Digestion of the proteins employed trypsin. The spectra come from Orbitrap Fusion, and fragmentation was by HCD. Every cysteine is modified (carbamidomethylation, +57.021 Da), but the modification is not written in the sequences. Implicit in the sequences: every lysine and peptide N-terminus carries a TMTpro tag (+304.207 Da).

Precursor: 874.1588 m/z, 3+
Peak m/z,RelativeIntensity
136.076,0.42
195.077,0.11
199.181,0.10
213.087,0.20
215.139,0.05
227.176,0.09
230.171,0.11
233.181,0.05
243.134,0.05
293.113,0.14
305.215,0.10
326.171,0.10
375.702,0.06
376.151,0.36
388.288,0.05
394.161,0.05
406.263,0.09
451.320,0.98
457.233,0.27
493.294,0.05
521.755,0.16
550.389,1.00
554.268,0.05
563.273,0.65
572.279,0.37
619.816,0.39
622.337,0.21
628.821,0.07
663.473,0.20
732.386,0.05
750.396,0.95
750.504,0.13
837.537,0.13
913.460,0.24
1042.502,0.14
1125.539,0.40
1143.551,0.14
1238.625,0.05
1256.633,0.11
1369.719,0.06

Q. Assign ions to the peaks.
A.
| m/z | ion |
|---|---|
| 136.076 | immonium Y |
| 199.181 | internal-LL-CO |
| 215.139 | internal-TL |
| 227.176 | internal-LL |
| 243.134 | internal-IE |
| 293.113 | internal-YE |
| 305.215 | whole tag |
| 376.151 | internal-YET-H2O |
| 394.161 | internal-YET |
| 406.263 | b1 |
| 451.320 | y1 |
| 493.294 | b2 |
| 550.389 | y2 |
| 622.337 | b3 |
| 663.473 | y3 |
| 732.386 | b4-H2O |
| 750.396 | b4 |
| 750.504 | y4 |
| 837.537 | y5 |
| 913.460 | b5 |
| 1042.502 | b6 |
| 1125.539 | b7-H2O |
| 1143.551 | b7 |
| 1238.625 | b8-H2O |
| 1256.633 | b8 |
| 1369.719 | b9 |

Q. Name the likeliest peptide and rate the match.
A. TSEQYETLLIETASSLVK
Confidence: 0.99

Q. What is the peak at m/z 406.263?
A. At m/z 406.263: b1, corresponding to the first residue (T), charge 1+.